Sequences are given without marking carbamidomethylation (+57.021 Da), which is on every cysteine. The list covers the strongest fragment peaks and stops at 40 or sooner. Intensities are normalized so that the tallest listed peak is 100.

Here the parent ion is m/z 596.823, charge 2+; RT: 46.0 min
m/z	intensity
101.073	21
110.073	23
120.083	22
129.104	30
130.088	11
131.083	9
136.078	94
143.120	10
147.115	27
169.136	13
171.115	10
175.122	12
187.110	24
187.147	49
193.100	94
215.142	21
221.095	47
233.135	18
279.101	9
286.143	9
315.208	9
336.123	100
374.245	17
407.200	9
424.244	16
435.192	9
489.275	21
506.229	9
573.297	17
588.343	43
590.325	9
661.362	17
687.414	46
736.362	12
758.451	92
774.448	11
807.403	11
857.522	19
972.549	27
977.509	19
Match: GYDVAVVDNLK - almost certain, 99%
Calculated monoisotopic mass: 1191.6136 Da
Cleavages seen: 8 of 10
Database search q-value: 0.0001
From protein: UDP-glucose 4-epimerase (galE, A0AAW9JYU7)
Taxon: Carnobacterium maltaromaticum
Measured neutral mass: 1191.631 Da
Order not shown by the fragments: G1-Y2, N9-L10
Peaks accounted for:
- y1-H2O, 129.10
- y1-NH3, 130.09
- immonium Y, 136.08
- internal-VA-CO, 143.12
- y1, 147.12
- internal-VA, 171.12
- a2, 193.10
- b2, 221.10
- internal-YD, 279.10
- internal-DVA, 286.14
- b3, 336.12
- y3, 374.25
- a4, 407.20
- b4, 435.19
- y4, 489.28
- b5, 506.23
- y5, 588.34
- y6, 687.41
- y7, 758.45
- y8, 857.52
- y9, 972.55

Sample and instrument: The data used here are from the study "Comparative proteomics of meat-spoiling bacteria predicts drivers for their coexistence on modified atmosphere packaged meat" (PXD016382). Sample conditions: material: bacterial cells; medium: meat simulation medium; time: exponential growth phase. Proteolysis: trypsin. Note that the data were acquired on Q Exactive HF-X with HCD fragmentation.